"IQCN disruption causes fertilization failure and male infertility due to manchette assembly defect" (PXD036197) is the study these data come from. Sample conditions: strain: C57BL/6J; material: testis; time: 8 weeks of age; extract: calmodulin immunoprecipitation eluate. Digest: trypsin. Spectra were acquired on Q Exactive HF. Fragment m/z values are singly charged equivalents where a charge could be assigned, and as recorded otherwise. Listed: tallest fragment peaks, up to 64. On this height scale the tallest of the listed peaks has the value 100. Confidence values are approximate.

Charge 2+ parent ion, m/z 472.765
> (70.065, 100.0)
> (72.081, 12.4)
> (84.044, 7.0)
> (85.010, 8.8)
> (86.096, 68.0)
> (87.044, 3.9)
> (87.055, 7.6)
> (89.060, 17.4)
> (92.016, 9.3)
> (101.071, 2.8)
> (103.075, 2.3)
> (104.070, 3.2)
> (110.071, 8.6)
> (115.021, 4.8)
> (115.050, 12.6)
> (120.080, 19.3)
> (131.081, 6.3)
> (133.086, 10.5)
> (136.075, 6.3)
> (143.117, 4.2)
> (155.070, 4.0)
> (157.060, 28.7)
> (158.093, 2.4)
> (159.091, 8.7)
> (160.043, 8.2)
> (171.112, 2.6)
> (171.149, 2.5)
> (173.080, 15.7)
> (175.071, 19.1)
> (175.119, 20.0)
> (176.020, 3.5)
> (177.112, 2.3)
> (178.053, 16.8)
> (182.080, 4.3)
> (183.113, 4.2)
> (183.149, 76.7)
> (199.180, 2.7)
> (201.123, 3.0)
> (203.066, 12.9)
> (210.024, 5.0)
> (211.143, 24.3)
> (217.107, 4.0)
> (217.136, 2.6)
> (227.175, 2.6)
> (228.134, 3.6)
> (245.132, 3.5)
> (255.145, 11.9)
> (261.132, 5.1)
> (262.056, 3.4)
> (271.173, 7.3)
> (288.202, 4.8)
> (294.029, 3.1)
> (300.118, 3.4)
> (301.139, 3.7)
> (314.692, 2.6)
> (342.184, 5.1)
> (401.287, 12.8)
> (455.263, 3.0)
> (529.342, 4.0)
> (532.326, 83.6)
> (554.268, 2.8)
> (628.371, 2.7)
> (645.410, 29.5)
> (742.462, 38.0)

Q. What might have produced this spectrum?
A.
1. SDPIMLLR, confident, 99%

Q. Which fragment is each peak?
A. 175.119 is y(1) | 288.202 is y(2) | 401.287 is y(3) | 532.326 is y(4) | 645.410 is y(5) | 742.462 is y(6) | 203.066 is b(2) | 300.118 is b(3) | 158.093 is y(1)-NH3 | 271.173 is y(2)-NH3 | 314.692 is y(5)-NH3(2+) | 175.071 is a(2) | 183.149 is internal PI-CO | 199.180 is internal LL-CO | 211.143 is internal PI | 217.136 is internal IM-CO | 227.175 is internal LL | 245.132 is internal IM | 342.184 is internal PIM | 70.065 is imm. P | 86.096 is imm. L/I

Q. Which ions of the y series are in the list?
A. y1, y2, y3, y4, y5 and y6.

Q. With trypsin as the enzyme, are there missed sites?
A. Count: 0.

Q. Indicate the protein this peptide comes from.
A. Pyruvate dehydrogenase E1 component subunit alpha, testis-specific form, mitochondrial (Pdha2, P35487), residues 315 to 322.

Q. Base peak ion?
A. m/z 70.065: imm. P, the immonium ion of proline.